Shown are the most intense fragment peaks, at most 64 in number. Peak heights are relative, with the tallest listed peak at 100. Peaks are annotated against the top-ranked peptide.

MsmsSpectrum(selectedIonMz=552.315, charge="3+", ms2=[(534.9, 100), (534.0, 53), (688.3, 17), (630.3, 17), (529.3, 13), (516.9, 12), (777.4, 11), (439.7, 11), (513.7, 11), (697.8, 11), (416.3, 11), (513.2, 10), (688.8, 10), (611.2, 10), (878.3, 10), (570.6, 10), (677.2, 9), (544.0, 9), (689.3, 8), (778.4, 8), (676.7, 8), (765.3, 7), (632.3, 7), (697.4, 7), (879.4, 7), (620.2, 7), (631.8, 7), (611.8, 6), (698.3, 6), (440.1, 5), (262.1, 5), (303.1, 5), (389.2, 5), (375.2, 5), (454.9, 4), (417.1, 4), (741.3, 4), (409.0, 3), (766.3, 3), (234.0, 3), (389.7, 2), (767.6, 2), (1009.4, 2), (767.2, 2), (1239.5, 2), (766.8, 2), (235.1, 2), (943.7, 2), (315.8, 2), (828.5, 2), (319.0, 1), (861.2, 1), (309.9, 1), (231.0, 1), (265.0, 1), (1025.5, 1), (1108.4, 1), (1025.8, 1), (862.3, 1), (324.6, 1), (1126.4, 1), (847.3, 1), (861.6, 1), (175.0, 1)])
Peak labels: 303.1 -> y2 +QR, 416.3 -> y3 +L, 529.3 -> y4 +I, 630.3 -> y5 +T, 777.4 -> y6 +F, 389.2 -> y6²⁺, 697.8 -> y11²⁺, 262.1 -> b2 +NF, 375.2 -> b3 +I, 765.3 -> b6 +LYN, 878.3 -> b7 +I, 439.7 -> b7²⁺, 1025.5 -> b8 +F, 513.7 -> b8²⁺, 620.2 -> b10²⁺ +TI, 677.2 -> b11²⁺ +L, 631.8 -> y10-H2O²⁺, 688.3 -> y11-H2O²⁺, 611.2 -> b10-H2O²⁺, 234.0 -> a2, 417.1 -> y3 isotope, 766.3 -> b6 isotope, 879.4 -> b7 isotope
Peptide call: NFILYNIFTILQR
Match confidence: almost certain, 99%
Monoisotopic mass: 1653.9243 Da
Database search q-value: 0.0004
Protein match: Cytochrome B pre-mRNA-processing protein 2 (CBP2, P03874)
Residues: 335-347
Protein's organism: Saccharomyces cerevisiae
Precursor neutral mass: 1653.923 Da
Order not fixed by the main ion series: N1-F2, L4-N6, Q12-R13

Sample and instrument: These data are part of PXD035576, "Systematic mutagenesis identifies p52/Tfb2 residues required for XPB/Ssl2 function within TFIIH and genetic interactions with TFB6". Origin (species): Saccharomyces cerevisiae. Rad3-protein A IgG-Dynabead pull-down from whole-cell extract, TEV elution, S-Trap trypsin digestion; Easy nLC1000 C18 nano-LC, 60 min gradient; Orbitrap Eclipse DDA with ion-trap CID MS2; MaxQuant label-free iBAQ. Conditions of this sample: material: Rad3-protein A immunoprecipitate (TFIIH) from whole-cell extract; medium: CSM minus leucine; extract: IgG pull-down, TEV elution, trypsin digest. Protease for the digest: trypsin. Spectra from Orbitrap Eclipse. Low-resolution MS/MS; allow 0.5 m/z on fragment masses.